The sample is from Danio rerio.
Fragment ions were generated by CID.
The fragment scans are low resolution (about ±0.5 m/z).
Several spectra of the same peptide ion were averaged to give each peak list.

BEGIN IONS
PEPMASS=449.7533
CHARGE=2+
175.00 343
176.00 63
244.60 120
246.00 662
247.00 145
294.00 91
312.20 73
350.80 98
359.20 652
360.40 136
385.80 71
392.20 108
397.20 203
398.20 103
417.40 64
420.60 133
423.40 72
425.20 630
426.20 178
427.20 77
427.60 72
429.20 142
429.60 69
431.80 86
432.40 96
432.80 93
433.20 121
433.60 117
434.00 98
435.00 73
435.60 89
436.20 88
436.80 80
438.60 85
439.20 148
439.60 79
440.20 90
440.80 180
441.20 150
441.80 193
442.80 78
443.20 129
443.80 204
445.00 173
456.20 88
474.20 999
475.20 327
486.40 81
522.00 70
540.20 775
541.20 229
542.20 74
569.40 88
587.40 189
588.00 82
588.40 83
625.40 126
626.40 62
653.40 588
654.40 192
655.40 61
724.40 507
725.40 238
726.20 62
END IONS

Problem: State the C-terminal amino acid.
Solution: The residue is arginine (R).

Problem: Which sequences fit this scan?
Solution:
1. Q[Gln->pyro-Glu]SLLDLAR - 99%

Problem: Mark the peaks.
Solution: y4 (474.20), b5 (540.20), y2 (246.00), y3 (359.20), b4 (425.20), b6 (653.40), b7 (724.40), y1 (175.00), y4 iso1 (475.20), b7 iso1 (725.40), b5 iso1 (541.20), b6 iso1 (654.40), y5 (587.40), prec-H2O++ (440.80), b4 iso1 (426.20), y3 iso1 (360.40), y6++ (350.80), y4-H2O (456.20), b3 (312.20)

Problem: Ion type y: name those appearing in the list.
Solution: y1, y2, y3, y4, y5 and y6.